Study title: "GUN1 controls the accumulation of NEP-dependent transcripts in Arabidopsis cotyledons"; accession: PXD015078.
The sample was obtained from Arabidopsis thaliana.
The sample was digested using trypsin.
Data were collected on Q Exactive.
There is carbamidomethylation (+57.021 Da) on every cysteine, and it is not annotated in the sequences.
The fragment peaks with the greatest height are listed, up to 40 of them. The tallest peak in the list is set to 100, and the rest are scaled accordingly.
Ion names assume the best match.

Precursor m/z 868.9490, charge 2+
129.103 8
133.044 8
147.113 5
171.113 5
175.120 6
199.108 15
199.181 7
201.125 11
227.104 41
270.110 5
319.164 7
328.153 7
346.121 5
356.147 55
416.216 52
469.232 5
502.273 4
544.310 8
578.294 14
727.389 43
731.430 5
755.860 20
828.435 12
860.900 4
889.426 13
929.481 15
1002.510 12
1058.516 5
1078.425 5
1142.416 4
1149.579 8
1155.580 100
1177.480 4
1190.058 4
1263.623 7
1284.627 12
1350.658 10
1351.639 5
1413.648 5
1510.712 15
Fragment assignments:
m/z 171.11: int TP-CO
m/z 175.12: y1
m/z 199.11: int TP
m/z 199.18: a2
m/z 227.10: int PE
m/z 328.15: int PET
m/z 356.15: int PEE
m/z 469.23: int LPEE
m/z 502.27: y4
m/z 578.29: y10^2+
m/z 727.39: y6
m/z 755.86: y13^2+
m/z 828.44: y7
m/z 929.48: y8
m/z 1058.52: y9
m/z 1155.58: y10
m/z 1284.63: y11
m/z 1413.65: y12
m/z 1510.71: y13
Rank 1: LLPEEPETTPQQQAR (0.99)
PTMs: none | Elemental formula: C74H121N21O27 | Precursor error: +5.4 ppm | Cleavages seen: 10 of 14 | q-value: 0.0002 | Precursor neutral mass: 1735.883 Da